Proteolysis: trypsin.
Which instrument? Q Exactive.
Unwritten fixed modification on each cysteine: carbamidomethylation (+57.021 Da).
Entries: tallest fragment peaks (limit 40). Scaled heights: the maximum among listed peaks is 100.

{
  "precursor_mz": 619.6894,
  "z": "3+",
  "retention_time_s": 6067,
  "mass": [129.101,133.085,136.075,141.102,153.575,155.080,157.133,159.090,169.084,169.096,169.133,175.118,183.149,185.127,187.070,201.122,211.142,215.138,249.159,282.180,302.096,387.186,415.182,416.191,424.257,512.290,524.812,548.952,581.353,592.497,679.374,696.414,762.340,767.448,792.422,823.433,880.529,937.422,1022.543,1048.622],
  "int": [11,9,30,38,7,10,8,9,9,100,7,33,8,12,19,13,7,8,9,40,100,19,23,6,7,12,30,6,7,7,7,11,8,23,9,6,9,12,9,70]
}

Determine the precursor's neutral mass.
1856.046 Da, from (m/z − 1.00728) × 3.

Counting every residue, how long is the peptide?
Peptide length = 18 residues.

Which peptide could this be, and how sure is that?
{"ADDLIPALPALAALSHLR": "confident, 99%"}

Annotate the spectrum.
141.102 internal PA-CO | 157.133 internal AL-CO | 169.096 internal PA | 175.118 y(1) | 183.149 internal IP-CO | 185.127 internal AL | 187.070 b(2) | 201.122 internal LS | 211.142 internal IP | 282.180 internal IPA | 302.096 b(3) | 387.186 a(4) | 415.182 b(4) | 512.290 y(4) | 524.812 y(10)++ | 581.353 y(11)++ | 696.414 y(6) | 767.448 y(7) | 880.529 y(8) | 1048.622 y(10)

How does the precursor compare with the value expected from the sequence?
Referenced to the computed m/z of 619.6913, the error is -3.0 ppm.

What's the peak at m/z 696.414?
Ion: y(6). m/z: 696.414. Corresponds to the last 6 residues (ALSHLR), charge 1+.

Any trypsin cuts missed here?
No.